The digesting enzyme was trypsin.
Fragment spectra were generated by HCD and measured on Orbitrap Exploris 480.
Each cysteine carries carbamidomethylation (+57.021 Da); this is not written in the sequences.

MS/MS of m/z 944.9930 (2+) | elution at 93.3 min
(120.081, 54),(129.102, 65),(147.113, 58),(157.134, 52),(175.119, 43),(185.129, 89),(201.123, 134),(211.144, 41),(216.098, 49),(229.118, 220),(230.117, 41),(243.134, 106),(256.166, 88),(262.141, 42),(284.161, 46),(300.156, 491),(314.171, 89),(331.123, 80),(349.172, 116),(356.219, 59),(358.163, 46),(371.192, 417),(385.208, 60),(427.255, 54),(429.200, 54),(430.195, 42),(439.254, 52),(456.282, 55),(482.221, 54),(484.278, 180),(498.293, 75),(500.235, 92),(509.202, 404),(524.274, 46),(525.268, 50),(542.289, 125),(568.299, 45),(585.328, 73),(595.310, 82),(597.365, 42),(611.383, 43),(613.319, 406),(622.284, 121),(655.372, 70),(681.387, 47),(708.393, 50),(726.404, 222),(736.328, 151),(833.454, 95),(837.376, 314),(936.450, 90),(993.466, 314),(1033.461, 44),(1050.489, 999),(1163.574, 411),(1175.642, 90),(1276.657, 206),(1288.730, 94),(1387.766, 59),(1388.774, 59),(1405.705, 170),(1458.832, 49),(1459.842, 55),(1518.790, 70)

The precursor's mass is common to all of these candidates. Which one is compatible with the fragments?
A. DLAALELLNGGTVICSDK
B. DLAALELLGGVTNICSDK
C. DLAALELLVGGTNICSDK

It's B: DLAALELLGGVTNICSDK. The matched b and y ions number 17 for A, 20 for B and 18 for C.

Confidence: high
Annotation: 129.102 is y1-H2O, 147.113 is y1, 157.134 is int. LA-CO, 185.129 is int. LA, 201.123 is a2, 216.098 is int. TN, 229.118 is b2, 243.134 is int. LE, 256.166 is int. LAA, 262.141 is y2, 300.156 is b3, 314.171 is int. ALE, 349.172 is y3, 356.219 is int. LEL, 371.192 is b4, 385.208 is int. AALE, 427.255 is int. ALEL, 456.282 is a5, 484.278 is b5, 509.202 is y4, 585.328 is a6, 595.310 is b6-H2O, 613.319 is b6, 622.284 is y5, 708.393 is b7-H2O, 726.404 is b7, 736.328 is y6, 837.376 is y7, 936.450 is y8, 993.466 is y9, 1033.461 is y10-NH3, 1050.489 is y10, 1163.574 is y11, 1276.657 is y12, 1405.705 is y13, 1518.790 is y14